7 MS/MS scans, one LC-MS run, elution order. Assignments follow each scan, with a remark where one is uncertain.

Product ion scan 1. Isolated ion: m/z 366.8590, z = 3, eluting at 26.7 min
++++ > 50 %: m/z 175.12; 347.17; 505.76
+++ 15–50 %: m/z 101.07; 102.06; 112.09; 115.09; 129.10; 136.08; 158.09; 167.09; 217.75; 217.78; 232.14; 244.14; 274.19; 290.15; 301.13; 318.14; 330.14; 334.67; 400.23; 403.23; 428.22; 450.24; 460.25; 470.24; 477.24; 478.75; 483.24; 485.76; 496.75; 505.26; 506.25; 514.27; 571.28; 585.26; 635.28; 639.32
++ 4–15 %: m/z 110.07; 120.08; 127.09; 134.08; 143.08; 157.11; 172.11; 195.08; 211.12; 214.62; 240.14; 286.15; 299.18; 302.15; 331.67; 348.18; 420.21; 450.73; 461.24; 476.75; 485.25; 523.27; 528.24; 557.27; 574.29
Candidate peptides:
1) AAREPNID(cam)R (moderate)
Measured neutral mass: 1097.555 Da
Interpreted peaks:
- 102.06: imm(E)
- 112.09: imm(R-NH3)
- 115.09: a2
- 143.08: b2
- 157.11: y1-H2O
- 158.09: y1-NH3
- 175.12: y1
- 214.62: b4^2
- 299.18: b3
- 330.14: y2-NH3
- 347.17: y2
- 400.23: a4
- 428.22: b4
- 460.25: y3
- 470.24: y7-NH3^2
- 478.75: y7^2
- 505.26: y8-H2O^2
- 505.76: y8-NH3^2
- 514.27: y8^2
- 557.27: y4-NH3
- 574.29: y4
- 639.32: b6

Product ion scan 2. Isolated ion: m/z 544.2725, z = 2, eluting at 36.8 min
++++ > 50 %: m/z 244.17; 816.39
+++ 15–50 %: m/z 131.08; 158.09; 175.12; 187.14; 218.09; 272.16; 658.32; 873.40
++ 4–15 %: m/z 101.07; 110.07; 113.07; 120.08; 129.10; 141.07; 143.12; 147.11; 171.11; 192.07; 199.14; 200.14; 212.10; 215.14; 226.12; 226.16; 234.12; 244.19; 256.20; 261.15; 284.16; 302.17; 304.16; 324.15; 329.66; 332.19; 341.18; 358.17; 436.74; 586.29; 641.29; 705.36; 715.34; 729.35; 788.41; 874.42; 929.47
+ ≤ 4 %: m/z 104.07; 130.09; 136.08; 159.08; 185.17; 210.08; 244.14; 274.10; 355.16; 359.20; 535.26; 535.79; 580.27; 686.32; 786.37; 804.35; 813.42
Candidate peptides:
1) (cam)-TLSAPQEER (moderate)
Measured neutral mass: 1086.530 Da
Interpreted peaks:
- 101.07: imm(Q)
- 131.08: a1
- 158.09: y1-NH3
- 159.08: b1
- 175.12: y1
- 226.12: int. PQ
- 244.17: a2
- 272.16: b2
- 304.16: y2
- 329.66: y5^2
- 341.18: b3-H2O
- 355.16: int. PQE
- 359.20: b3
- 535.26: prec-H2O^2
- 641.29: y5-NH3
- 658.32: y5
- 729.35: y6
- 816.39: y7
- 929.47: y8

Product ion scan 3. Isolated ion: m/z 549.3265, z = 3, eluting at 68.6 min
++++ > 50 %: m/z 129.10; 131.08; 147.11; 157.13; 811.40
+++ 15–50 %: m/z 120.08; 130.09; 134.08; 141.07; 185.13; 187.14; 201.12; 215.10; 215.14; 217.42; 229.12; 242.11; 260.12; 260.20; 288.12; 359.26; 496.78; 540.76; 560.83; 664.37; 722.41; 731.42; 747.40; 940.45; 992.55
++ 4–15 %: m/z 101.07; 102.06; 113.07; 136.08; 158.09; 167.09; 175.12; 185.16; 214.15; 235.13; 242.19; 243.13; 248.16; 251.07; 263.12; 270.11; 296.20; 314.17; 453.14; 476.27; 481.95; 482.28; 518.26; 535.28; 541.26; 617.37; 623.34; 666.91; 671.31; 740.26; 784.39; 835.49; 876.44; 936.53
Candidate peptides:
1) ALEVIKPAH(cam)ILQEK (very weak)
2) ALEVIKPAHILQE(cam)K (very weak)
Positional isomers that this scan does not fully resolve.
Measured neutral mass: 1644.958 Da
Interpreted peaks (best match):
- 101.07: imm(Q)
- 102.06: imm(E)
- 129.10: y1-H2O
- 130.09: y1-NH3
- 147.11: y1
- 157.13: a2
- 185.13: b2
- 314.17: b3
- 496.78: y8^2
- 560.83: y9^2
- 617.37: y10^2
- 666.91: y11^2
- 731.42: y12^2
- 992.55: y8

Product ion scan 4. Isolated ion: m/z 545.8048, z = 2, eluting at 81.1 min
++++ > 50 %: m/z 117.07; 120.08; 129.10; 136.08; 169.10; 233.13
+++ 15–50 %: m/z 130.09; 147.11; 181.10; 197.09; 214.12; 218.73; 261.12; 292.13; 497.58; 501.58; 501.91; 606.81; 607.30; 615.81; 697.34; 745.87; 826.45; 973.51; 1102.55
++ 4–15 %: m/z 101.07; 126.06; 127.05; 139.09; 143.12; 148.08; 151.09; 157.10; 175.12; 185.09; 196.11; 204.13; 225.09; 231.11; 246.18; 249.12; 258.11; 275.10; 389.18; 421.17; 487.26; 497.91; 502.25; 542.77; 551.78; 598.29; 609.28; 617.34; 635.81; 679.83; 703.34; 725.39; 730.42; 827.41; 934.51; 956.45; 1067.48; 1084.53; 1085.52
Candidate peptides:
1) (cam)-VGFLQISNR (weak)
Measured neutral mass: 1089.595 Da
Interpreted peaks:
- 101.07: imm(Q)
- 120.08: imm(F)
- 129.10: a1
- 157.10: b1
- 175.12: y1
- 196.11: b2-H2O
- 214.12: b2
- 617.34: y5
- 730.42: y6
- 934.51: y8

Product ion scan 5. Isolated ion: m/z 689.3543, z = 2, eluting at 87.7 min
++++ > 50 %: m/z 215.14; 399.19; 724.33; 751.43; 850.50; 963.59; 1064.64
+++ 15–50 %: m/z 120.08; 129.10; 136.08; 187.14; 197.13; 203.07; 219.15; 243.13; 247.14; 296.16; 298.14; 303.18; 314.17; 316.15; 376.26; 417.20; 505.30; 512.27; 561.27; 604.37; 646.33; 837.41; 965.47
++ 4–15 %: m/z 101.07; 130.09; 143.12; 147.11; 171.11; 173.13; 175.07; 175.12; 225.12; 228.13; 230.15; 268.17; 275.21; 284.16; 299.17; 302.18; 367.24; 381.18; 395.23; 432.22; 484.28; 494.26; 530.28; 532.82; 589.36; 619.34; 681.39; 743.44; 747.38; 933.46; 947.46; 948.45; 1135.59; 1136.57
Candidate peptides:
1) ELAVQIYEE(cam)AR (weak)
Measured neutral mass: 1376.694 Da
Interpreted peaks:
- 101.07: imm(Q)
- 136.08: imm(Y)
- 175.12: y1
- 215.14: a2
- 225.12: b2-H2O
- 243.13: b2
- 296.16: b3-H2O
- 299.17: int. AVQ
- 314.17: b3
- 395.23: b4-H2O
- 432.22: y3
- 561.27: y4
- 724.33: y5
- 837.41: y6
- 947.46: y7-H2O
- 948.45: y7-NH3
- 965.47: y7
- 1135.59: y9

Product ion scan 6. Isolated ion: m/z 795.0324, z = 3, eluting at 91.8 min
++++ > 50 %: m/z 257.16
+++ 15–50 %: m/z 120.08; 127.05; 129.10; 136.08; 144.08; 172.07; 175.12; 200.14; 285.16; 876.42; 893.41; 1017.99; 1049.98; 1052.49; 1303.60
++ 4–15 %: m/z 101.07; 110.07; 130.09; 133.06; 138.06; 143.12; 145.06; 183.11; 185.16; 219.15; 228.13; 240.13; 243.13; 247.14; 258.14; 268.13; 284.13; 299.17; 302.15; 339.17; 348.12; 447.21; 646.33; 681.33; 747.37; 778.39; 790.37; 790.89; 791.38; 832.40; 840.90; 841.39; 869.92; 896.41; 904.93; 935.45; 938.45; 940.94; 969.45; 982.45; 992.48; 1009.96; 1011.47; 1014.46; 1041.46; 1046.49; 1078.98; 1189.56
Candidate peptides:
1) (cam)-NLAM(ox)EATYINHNFSQQC(cam)LR (moderate)
Measured neutral mass: 2382.075 Da
Interpreted peaks:
- 101.07: imm(Q)
- 110.07: imm(H)
- 120.08: imm(F)
- 136.08: imm(Y)
- 144.08: a1
- 172.07: b1
- 175.12: y1
- 200.14: int. IN-CO
- 228.13: int. IN
- 257.16: a2
- 268.13: b2-NH3
- 285.16: b2
- 339.17: b3-NH3
- 348.12: int. AM(ox)E
- 790.37: y12^2
- 791.38: y6
- 840.90: y13^2
- 876.42: y14^2
- 938.45: y7
- 940.94: y15^2
- 982.45: y16-CH4SO^2
- 1014.46: y16^2
- 1041.46: y17-NH3^2
- 1049.98: y17^2
- 1052.49: y8
- 1189.56: y9
- 1303.60: y10

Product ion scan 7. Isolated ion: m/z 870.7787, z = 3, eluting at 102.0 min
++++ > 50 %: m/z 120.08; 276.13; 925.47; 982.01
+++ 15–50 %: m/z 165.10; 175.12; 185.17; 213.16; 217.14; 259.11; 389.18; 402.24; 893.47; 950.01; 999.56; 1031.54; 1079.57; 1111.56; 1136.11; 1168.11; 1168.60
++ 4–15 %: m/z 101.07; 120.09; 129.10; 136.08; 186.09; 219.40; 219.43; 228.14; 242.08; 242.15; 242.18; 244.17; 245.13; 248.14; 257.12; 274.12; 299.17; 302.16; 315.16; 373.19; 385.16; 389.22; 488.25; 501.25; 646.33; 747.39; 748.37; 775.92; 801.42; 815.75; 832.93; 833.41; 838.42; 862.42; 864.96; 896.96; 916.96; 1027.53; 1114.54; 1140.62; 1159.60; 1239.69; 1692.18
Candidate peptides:
1) FQLC(cam)VLGQNAQTM(ox)AYNITPLRR (weak)
Measured neutral mass: 2609.314 Da
Interpreted peaks:
- 101.07: imm(Q)
- 120.08: imm(F)
- 136.08: imm(Y)
- 175.12: y1
- 185.17: int. VL-CO
- 186.09: int. GQ
- 213.16: int. VL
- 228.14: int. NI
- 242.15: int. QL
- 248.14: a2
- 259.11: b2-NH3
- 274.12: int. LC(cam)
- 276.13: b2
- 299.17: int. LGQ
- 373.19: int. LC(cam)V
- 389.22: b3
- 501.25: int. QLC(cam)V
- 775.92: y13^2
- 832.93: y14^2
- 864.96: y15-CH4SO^2
- 893.47: y16-CH4SO^2
- 896.96: y15^2
- 916.96: y16-NH3^2
- 925.47: y16^2
- 950.01: y17-CH4SO^2
- 982.01: y17^2
- 1031.54: y18^2
- 1079.57: y19-CH4SO^2
- 1111.56: y19^2
- 1114.54: b10-NH3
- 1136.11: y20-CH4SO^2
- 1159.60: y20-NH3^2
- 1168.11: y20^2

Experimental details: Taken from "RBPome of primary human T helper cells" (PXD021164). The sample is from Homo sapiens. Sample conditions: material: CD4+ T helper cells (TH0 culture); treatment: UV crosslinking; extract: oligo-dT RNA interactome capture eluate, RNase treated. Protease: trypsin. Instrument: Q Exactive HF, HCD.